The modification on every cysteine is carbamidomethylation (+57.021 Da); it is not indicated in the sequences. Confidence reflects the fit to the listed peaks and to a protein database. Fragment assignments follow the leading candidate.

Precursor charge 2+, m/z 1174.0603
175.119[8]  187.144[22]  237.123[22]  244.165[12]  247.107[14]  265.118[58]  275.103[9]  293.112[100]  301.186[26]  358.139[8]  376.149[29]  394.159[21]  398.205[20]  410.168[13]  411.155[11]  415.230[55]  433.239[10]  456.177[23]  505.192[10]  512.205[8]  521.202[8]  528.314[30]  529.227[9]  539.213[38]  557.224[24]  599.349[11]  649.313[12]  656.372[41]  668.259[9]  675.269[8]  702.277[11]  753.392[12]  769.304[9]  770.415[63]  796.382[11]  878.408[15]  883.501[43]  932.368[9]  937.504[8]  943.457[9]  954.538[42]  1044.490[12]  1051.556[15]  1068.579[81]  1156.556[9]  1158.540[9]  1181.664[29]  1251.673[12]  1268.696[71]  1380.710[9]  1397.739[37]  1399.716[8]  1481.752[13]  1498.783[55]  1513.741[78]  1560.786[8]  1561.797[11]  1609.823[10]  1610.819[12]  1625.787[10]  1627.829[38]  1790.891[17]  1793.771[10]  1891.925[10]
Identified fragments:
- 244.165: y2
- 301.186: y3
- 415.230: y4
- 528.314: y5
- 599.349: y6
- 656.372: y7
- 770.415: y8
- 883.501: y9
- 954.538: y10
- 1068.579: y11
- 1181.664: y12
- 1268.696: y13
- 1397.739: y14
- 1498.783: y15
- 1627.829: y16
- 1790.891: y17
- 1891.925: y18
- 293.112: b2
- 456.177: b3
- 557.224: b4
- 398.205: y4-17
- 753.392: y8-17
- 937.504: y10-17
- 1051.556: y11-17
- 1251.673: y13-17
- 1380.710: y14-17
- 1481.752: y15-17
- 1609.823: y16-18
- 275.103: b2-18
- 539.213: b4-18
- 702.277: b5-18
- 932.368: b7-18
- 265.118: a2
- 529.227: a4
- 376.149: int EYT-18
- 394.159: int EYT
- 1610.819: y16-18 M+1
Match: YEYTYETESLNALNGAINGPK
Confidence: 0.99
Other contenders: none
Elemental formula: C104H155N25O37
Share of listed intensity explained: 75%
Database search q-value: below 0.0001
From protein: Apolipoprotein Bb, tandem duplicate 1 isoform X1 (apobb.1, A0A8M2B7H0)
Protein's organism: Danio rerio

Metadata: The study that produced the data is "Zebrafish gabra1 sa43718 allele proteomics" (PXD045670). Taxonomy: Danio rerio. Recorded for this sample: material: whole brain homogenate. Enzyme: trypsin. Acquisition instrument: Q Exactive.